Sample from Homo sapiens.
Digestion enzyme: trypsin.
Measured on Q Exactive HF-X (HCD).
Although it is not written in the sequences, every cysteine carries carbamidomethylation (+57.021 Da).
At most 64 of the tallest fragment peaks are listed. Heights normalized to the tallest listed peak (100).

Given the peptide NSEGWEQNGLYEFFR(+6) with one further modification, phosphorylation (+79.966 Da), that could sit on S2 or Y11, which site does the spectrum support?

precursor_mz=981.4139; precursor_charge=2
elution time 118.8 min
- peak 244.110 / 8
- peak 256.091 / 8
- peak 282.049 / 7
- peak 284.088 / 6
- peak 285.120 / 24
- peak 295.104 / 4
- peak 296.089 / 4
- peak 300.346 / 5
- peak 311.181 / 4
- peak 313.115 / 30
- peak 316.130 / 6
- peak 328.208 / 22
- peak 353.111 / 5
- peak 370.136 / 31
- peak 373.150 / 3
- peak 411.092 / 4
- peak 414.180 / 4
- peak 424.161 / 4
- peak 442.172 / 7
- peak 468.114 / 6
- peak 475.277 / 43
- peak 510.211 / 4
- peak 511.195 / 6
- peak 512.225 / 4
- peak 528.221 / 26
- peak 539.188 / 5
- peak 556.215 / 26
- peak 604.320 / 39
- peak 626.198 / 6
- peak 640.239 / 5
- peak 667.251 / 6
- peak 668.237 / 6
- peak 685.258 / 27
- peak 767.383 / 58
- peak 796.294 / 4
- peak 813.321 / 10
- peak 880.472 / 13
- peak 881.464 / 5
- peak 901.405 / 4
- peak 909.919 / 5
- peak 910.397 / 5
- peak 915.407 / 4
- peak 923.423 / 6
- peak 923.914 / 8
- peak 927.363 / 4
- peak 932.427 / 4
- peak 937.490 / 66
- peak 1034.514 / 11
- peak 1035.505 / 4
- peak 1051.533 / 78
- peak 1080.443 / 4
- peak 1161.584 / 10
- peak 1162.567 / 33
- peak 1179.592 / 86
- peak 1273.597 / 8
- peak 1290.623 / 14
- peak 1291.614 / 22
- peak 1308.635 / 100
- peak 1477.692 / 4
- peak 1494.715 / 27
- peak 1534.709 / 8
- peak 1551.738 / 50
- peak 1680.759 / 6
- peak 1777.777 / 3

The modification is on S2: NS(ph)EGWEQNGLYEFFR(+6). What is seen for y8 at 1051.533, y9 at 1179.592 and y10 at 1308.635 fits S2 and does not fit Y11.

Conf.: 0.99
Peaks accounted for:
y2: 328.208
y3: 475.277
y4: 604.320
y5: 767.383
y6: 880.472
y7: 937.490
y8: 1051.533
y9: 1179.592
y10: 1308.635
y11: 1494.715
y12: 1551.738
b2: 282.049
b3: 411.092
b4: 468.114
y2-NH3: 311.181
y8-NH3: 1034.514
y9-H2O: 1161.584
y9-NH3: 1162.567
y10-H2O: 1290.623
y10-NH3: 1291.614
y11-NH3: 1477.692
y12-NH3: 1534.709
b3-H3PO4: 313.115
b4-H3PO4: 370.136
b5-H3PO4: 556.215
b6-H3PO4: 685.258
b7-H3PO4: 813.321
b8-H3PO4: 927.363
precursor-H3PO4(2+): 932.427
GW internal: 244.110
WE internal: 316.130
EGW internal: 373.150